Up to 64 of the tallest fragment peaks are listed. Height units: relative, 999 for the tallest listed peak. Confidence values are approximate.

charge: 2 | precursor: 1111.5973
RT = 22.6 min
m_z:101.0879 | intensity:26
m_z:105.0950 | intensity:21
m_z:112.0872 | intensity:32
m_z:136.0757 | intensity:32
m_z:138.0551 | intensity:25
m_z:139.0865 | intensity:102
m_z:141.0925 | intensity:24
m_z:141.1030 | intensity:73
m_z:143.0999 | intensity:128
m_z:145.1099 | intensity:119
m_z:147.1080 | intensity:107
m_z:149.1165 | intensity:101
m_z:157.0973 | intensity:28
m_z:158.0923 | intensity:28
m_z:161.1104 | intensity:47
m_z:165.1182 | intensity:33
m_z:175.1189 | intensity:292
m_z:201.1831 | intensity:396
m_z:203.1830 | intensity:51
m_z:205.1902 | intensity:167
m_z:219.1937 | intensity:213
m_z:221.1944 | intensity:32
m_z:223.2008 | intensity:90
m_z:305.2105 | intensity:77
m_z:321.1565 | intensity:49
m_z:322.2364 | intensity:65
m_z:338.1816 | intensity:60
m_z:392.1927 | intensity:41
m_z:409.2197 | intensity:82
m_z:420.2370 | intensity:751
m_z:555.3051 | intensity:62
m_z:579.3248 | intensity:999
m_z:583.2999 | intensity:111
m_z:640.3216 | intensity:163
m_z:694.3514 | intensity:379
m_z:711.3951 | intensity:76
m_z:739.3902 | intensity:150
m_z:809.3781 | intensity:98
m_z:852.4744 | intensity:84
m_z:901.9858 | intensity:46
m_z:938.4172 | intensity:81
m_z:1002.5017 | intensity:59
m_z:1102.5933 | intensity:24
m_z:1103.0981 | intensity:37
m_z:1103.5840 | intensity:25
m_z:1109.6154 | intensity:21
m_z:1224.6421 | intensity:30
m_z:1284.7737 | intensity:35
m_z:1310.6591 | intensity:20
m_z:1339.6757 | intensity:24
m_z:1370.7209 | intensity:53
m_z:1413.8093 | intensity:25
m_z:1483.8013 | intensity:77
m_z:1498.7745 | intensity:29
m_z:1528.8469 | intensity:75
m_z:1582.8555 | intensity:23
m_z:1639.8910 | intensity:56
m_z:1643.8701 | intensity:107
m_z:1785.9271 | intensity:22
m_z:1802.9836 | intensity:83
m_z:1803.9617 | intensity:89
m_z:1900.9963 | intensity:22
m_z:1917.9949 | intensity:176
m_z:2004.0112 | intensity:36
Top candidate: (itraq8)-DYGVLK(itraq8)EDDGIAYR (confidence 0.99)
Formula: C85[13C]14H156N24[15N]2O31
Matched intensity: 64%
Bond coverage: 12 of 13
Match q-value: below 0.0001
Fragment assignments:
175.1189  y1
338.1816  y2
409.2197  y3
579.3248  y5
694.3514  y6
809.3781  y7
938.4172  y8
1370.7209  y9
1483.8013  y10
1582.8555  y11
1639.8910  y12
901.9858  y13^2+
420.2370  b1
583.2999  b2
640.3216  b3
739.3902  b4
852.4744  b5
1284.7737  b6
1413.8093  b7
1528.8469  b8
1643.8701  b9
158.0923  y1-NH3
321.1565  y2-NH3
392.1927  y3-NH3
1785.9271  y13-NH3
555.3051  a2
711.3951  a4
1102.5933  precursor-H2O^2+
157.0973  internal GV
112.0872  imm. R-NH3
136.0757  imm. Y
305.2105  whole tag
1103.0981  precursor-H2O^2+ 13C

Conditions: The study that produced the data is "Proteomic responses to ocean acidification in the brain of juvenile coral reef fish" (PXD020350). The sample derives from Acanthochromis polyacanthus. Experimental condition: material: whole brain; time: juvenile, 5 weeks old; extract: protein, tryptic peptides, SCX fractionated; mixed channels: control and elevated CO2 (short-term, long-term, inter-generational) for sensitive and tolerant parental phenotypes. Proteolysis: trypsin. Measured on Q Exactive HF.